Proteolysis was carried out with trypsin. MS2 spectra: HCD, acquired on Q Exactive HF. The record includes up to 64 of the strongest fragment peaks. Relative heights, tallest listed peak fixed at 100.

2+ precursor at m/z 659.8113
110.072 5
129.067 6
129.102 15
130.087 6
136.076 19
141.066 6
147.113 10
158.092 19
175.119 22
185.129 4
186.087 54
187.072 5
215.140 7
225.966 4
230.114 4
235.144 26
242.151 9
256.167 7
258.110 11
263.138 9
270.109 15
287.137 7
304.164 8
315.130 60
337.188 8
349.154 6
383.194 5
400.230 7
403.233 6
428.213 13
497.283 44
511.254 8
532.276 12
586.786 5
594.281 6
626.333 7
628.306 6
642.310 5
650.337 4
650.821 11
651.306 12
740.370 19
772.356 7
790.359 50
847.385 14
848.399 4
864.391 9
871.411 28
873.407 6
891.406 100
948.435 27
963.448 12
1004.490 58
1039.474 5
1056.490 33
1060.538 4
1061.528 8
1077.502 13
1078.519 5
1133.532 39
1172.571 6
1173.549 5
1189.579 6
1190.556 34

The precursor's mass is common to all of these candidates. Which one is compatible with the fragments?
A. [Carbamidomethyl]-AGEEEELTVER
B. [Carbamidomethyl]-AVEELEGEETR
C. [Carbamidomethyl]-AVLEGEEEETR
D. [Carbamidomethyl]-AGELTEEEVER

D

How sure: 90%
Peak labels:
175.119  y1+
304.164  y2+
403.233  y3+
532.276  y4+
790.359  y6+
891.406  y7+
1004.490  y8+
1133.532  y9+
1190.556  y10+
129.067  b1+
186.087  b2+
315.130  b3+
428.213  b4+
772.356  y6-H2O+
873.407  y7-H2O+
511.254  b5-H2O+
158.092  a2+
287.137  a3+
187.072  int. GE
215.140  int. LT